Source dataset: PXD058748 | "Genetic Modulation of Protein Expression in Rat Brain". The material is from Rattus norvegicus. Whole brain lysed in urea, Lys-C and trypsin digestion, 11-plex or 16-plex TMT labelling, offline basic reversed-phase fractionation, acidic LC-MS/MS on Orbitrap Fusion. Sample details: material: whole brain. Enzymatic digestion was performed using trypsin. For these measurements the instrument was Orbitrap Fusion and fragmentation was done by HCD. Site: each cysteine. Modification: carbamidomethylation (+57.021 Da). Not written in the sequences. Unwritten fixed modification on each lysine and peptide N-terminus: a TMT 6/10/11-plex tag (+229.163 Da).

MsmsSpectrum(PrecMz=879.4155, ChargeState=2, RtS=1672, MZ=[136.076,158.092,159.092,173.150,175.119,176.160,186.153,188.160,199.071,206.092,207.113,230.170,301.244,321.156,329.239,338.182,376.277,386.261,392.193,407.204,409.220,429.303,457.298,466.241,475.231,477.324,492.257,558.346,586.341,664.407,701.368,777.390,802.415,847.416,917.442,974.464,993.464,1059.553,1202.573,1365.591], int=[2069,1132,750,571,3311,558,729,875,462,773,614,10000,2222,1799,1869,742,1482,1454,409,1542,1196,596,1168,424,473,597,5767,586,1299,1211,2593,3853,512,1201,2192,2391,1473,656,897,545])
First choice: VGAEDTDGIDM[Oxidation]AYR
Confidence: confident
Chemical formula: C70[13C]4H117N18[15N]O28S
Calculated mass: 1756.8141 Da
Explained intensity: 81%
Backbone bonds with an ion: 12 of 13
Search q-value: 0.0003
Order not shown by the fragments: I9-D10
Peaks accounted for:
175.119	y1
338.182	y2
409.220	y3
329.239	b1
386.261	b2
457.298	b3
586.341	b4
701.368	b5
802.415	b6
917.442	b7
974.464	b8
1202.573	b10
158.092	y1-NH3
321.156	y2-NH3
392.193	y3-NH3
492.257	y4-CH4SO
777.390	y7-CH4SO
993.464	y9-CH4SO
1365.591	y13-CH4SO
301.244	a1
429.303	a3
558.346	a4
847.416	prec-CH4SO++
136.076	Y immonium
230.170	cleaved tag